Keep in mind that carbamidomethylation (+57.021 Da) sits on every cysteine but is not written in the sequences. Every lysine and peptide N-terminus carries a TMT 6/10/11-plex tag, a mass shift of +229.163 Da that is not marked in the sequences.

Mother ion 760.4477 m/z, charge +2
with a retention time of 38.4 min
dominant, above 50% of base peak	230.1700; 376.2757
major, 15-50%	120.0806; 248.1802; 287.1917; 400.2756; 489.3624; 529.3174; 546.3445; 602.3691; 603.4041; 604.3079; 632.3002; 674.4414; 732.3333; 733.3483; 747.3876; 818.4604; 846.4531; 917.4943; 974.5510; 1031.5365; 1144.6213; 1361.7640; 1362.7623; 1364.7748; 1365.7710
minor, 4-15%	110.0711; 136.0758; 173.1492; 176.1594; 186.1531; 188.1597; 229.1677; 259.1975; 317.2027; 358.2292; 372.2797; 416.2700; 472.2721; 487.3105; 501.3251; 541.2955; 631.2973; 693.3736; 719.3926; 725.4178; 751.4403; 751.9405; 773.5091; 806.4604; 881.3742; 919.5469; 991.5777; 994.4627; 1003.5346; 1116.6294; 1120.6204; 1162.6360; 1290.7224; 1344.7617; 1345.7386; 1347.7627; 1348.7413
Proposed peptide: GLEW[Dioxidation]VANIK (0.90)
PTMs: dioxidation on W4 | Molecular formula: C64[13C]8H116N14[15N]2O19 | Calculated mass: 1518.8812 Da | From protein: Immunoglobulin heavy variable 3-7 (IGHV3-7, P01780) | Taxon: Homo sapiens | Precursor neutral mass: 1518.881 Da | Stretches of unproven order: none
Peak labels: y1 at 376.2757; y2 at 489.3624; y3 at 603.4041; y4 at 674.4414; y5 at 773.5091; y6 at 991.5777; y7 at 1120.6204; b1 at 287.1917; b2 at 400.2756; b3 at 529.3174; b4 at 747.3876; b5 at 846.4531; b6 at 917.4943; b7 at 1031.5365; b8 at 1144.6213; y6-NH3 at 974.5510; a1 at 259.1975; a2 at 372.2797; a3 at 501.3251; a4 at 719.3926; a5 at 818.4604; a7 at 1003.5346; a8 at 1116.6294; prec-H2O²⁺ at 751.4403; prec-NH3²⁺ at 751.9405; whole tag at 230.1700

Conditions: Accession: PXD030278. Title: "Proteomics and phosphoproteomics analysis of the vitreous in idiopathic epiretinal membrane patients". The biological material was derived from Homo sapiens. Experimental condition: material: vitreous humor. Protease used: trypsin. The measurements used Orbitrap Exploris 480 as the mass spectrometer and HCD for fragmentation.